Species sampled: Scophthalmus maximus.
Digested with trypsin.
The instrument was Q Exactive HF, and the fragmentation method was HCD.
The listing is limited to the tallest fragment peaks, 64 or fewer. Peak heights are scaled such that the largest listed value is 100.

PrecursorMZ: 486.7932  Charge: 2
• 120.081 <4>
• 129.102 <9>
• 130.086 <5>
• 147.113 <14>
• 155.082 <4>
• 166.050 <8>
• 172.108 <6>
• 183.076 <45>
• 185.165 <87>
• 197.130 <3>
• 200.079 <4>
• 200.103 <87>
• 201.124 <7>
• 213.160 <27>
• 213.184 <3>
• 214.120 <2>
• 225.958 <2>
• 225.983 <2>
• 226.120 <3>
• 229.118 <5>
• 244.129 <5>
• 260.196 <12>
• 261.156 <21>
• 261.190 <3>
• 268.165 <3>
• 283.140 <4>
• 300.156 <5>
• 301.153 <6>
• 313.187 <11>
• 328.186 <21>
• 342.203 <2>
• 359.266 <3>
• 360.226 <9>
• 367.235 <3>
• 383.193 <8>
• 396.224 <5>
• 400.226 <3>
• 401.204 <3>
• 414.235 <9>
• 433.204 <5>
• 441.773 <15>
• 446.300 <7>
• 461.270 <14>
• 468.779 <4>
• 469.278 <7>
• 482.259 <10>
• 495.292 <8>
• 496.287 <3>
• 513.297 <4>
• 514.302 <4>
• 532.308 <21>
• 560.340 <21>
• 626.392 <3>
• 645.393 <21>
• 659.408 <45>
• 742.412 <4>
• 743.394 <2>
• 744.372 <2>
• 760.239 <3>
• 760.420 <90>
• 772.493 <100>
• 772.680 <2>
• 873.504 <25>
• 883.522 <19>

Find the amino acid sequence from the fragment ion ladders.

The precursor ion (m/z 486.7932, charge 2+) has a neutral mass of 971.572 Da.

y series, C-terminal residue first, counted from water plus a proton (19.018):
y1 147.113: +128.095 = K
y2 261.156: +114.043 = N
y3 360.226: +99.070 = V
y4 461.270: +101.044 = T
y5 532.308: +71.038 = A
y6 645.393: +113.085 = L/I
y7 760.420: +115.027 = D
y8 873.504: +113.084 = L/I
Delta (MH+ - last y): 99.08 = V

The b ions, taken from the N-terminus, build up from a proton (1.007):
b2 213.160: +212.153 = a gap consistent with L/I + V
b3 328.186: +115.026 = D

The assignment is VLDLATVNK, and calculation gives its mass as 971.565 Da. These steps cannot tell L from I.

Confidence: highly likely
Peaks accounted for: y1 = 147.113 | y2 = 261.156 | y3 = 360.226 | y4 = 461.270 | y5 = 532.308 | y6 = 645.393 | y7 = 760.420 | y8 = 873.504 | b2 = 213.160 | b3 = 328.186 | y1-H2O = 129.102 | y1-NH3 = 130.086 | y2-NH3 = 244.129 | y5-H2O = 514.302 | y7-H2O = 742.412 | y7-NH3 = 743.394 | a2 = 185.165 | internal TV = 201.124 | internal VN = 214.120 | internal LD = 229.118 | internal DLA = 300.156 | internal LDL = 342.203 | internal DLAT = 401.204